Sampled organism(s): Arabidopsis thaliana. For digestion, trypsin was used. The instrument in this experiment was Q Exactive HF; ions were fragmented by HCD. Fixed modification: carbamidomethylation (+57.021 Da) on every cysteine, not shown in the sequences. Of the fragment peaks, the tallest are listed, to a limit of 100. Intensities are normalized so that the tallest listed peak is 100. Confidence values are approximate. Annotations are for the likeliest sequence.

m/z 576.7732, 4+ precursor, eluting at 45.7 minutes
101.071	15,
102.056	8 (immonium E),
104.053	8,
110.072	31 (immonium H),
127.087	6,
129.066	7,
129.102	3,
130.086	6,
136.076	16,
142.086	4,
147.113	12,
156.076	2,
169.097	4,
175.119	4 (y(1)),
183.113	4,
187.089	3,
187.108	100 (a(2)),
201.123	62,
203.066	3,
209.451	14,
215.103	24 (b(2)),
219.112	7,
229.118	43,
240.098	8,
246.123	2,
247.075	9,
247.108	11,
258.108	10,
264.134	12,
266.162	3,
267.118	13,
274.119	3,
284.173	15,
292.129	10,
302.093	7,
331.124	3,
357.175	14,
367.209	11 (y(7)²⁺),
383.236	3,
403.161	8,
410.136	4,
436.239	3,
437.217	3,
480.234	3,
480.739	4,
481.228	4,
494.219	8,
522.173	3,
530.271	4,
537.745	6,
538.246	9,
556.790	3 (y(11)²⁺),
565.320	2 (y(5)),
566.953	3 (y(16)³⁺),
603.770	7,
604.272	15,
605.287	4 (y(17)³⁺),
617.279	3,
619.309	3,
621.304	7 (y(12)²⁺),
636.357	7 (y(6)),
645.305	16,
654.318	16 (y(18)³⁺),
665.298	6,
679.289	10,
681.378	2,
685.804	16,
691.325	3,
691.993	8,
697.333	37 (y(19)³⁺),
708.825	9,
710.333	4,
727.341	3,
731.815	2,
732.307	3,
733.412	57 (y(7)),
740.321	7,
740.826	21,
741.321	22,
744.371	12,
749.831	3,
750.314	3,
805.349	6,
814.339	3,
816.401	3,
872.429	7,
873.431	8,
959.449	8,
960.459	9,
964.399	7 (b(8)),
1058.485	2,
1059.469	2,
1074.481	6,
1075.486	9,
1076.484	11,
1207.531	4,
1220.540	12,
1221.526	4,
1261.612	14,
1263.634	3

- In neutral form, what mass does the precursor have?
  Multiplying (m/z − 1.00728) by 4 gives a neutral mass of 2303.064 Da.

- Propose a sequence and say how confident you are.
  DVEFDRSDVEGNAHPAGPHVR
Assignment confidence: confident
Probable second peptide in the scan: VEQYMDSGAVDM(+15.99)VHK (3+, m/z 575.59): y(1) 147.113, b(2) 229.118, y(2) 284.173, b(3) 357.175, y(4) 530.271, y(5) 645.305, y(6) 744.371, y(8) 872.429